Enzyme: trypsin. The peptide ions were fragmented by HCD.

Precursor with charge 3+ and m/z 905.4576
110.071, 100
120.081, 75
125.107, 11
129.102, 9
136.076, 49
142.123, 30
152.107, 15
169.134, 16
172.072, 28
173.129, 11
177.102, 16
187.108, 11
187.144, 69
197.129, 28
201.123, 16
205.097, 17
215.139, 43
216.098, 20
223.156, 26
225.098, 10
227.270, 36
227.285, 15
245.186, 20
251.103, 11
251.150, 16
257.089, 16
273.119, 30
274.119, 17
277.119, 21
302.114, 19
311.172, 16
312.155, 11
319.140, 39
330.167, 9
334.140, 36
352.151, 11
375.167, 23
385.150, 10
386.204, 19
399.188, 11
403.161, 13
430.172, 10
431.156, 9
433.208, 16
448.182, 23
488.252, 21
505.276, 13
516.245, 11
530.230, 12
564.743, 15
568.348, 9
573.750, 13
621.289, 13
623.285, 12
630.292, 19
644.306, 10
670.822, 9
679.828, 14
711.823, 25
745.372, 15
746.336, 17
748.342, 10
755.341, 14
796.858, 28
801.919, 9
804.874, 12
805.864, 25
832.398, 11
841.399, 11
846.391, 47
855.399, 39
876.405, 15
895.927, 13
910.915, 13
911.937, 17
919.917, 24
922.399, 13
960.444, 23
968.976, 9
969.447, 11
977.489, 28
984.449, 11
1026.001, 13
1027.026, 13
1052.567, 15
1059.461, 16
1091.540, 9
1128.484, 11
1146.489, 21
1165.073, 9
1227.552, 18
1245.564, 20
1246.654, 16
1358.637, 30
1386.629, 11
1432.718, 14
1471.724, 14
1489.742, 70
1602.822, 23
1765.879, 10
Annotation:
110.071: imm H
120.081: imm F
136.076: imm Y
187.144: a2
197.129: b2-H2O
215.139: b2
245.186: y2
273.119: internal-TNG
311.172: b3-H2O
312.155: b3-NH3
319.140: internal-NGF
330.167: internal-EVT
334.140: internal-GFE
352.151: internal-TSY
386.204: b4
433.208: internal-GFEV
448.182: internal-NGFE
516.245: b5-NH3
568.348: y5
644.306: b6-H2O
745.372: y14²⁺
801.919: y15²⁺
968.976: y18-NH3²⁺
977.489: y18²⁺
1027.026: y19²⁺
1052.567: y9
1091.540: y20²⁺
1165.073: y21²⁺
1246.654: y11
1432.718: y13
1471.724: y14-H2O
1489.742: y14
1602.822: y15
1765.879: y16
Proposed peptide: LTNGFEVTSYIGGEGHNLQEHSVIL
Confidence: 99%
Error: +6.0 ppm | Share of listed intensity explained: 44% | Bonds covered: 13 of 24 | Measured neutral mass: 2713.351 Da | Specificity: one end was not made by the enzyme | Order not fixed by the main ion series: L1-T2, N3-G4, T8-S9, G13-E14, G15-H16, N17-E20, H21-V23